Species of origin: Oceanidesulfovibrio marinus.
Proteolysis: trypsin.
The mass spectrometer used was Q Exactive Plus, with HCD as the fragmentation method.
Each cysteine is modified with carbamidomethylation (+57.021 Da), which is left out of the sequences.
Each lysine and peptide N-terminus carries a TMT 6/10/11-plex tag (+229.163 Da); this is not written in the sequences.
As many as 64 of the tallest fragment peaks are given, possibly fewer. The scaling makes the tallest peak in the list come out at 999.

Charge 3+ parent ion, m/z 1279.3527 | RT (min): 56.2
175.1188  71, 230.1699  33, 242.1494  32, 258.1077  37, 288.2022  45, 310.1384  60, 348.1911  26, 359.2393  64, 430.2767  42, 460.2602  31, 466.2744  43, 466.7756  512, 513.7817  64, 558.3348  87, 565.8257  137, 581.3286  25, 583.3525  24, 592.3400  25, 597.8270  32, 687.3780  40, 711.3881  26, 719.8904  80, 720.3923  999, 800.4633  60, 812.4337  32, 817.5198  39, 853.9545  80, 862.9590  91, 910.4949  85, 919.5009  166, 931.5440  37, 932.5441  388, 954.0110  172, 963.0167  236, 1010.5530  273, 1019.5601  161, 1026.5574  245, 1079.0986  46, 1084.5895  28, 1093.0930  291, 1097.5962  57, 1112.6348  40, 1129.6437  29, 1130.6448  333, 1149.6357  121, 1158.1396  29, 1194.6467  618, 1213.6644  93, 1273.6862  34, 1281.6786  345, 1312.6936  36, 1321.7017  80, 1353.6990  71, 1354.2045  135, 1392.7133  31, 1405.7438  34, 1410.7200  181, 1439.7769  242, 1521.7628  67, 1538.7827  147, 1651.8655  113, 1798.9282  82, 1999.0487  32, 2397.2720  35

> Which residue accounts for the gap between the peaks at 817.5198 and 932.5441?
The separation is 115.0243, consistent with aspartate (D) at residue mass 115.0269.

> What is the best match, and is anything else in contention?
TEKDPTPPDPSTISLFLQESPAPELEQAALR
Certainty: 0.99

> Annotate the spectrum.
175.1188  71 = y1+, 230.1699  33 = tag ion, 242.1494  32 = internal-LQ, 258.1077  37 = internal-QE, 288.2022  45 = y2+, 310.1384  60 = internal-PPD, 348.1911  26 = internal-SLF, 359.2393  64 = y3+, 430.2767  42 = y4+, 460.2602  31 = b2+, 466.2744  43 = ?, 466.7756  512 = b4++, 513.7817  64 = y9++, 558.3348  87 = y5+, 565.8257  137 = b6++, 581.3286  25 = ?, 583.3525  24 = ?, 592.3400  25 = ?, 597.8270  32 = y11++, 687.3780  40 = y6+, 711.3881  26 = b9-H2O++, 719.8904  80 = ?, 720.3923  999 = b9++, 800.4633  60 = y7+, 812.4337  32 = b11++, 817.5198  39 = b3+, 853.9545  80 = b12-H2O++, 862.9590  91 = b12++, 910.4949  85 = b13-H2O++, 919.5009  166 = b13++, 931.5440  37 = ?, 932.5441  388 = b4+, 954.0110  172 = b14-H2O++, 963.0167  236 = b14++, 1010.5530  273 = b15-H2O++, 1019.5601  161 = b15++, 1026.5574  245 = y9+, 1079.0986  46 = ?, 1084.5895  28 = ?, 1093.0930  291 = b16++, 1097.5962  57 = y10+, 1112.6348  40 = b6-H2O+, 1129.6437  29 = ?, 1130.6448  333 = b6+, 1149.6357  121 = b17++, 1158.1396  29 = ?, 1194.6467  618 = y11+, 1213.6644  93 = b18++, 1273.6862  34 = ?, 1281.6786  345 = y12+, 1312.6936  36 = b20-H2O++, 1321.7017  80 = b20++, 1353.6990  71 = y25++, 1354.2045  135 = y25++ iso1, 1392.7133  31 = y13-H2O+, 1405.7438  34 = b22++, 1410.7200  181 = y13+, 1439.7769  242 = b9+, 1521.7628  67 = y14-NH3+, 1538.7827  147 = y14+, 1651.8655  113 = y15+, 1798.9282  82 = y16+, 1999.0487  32 = y18+, 2397.2720  35 = y22+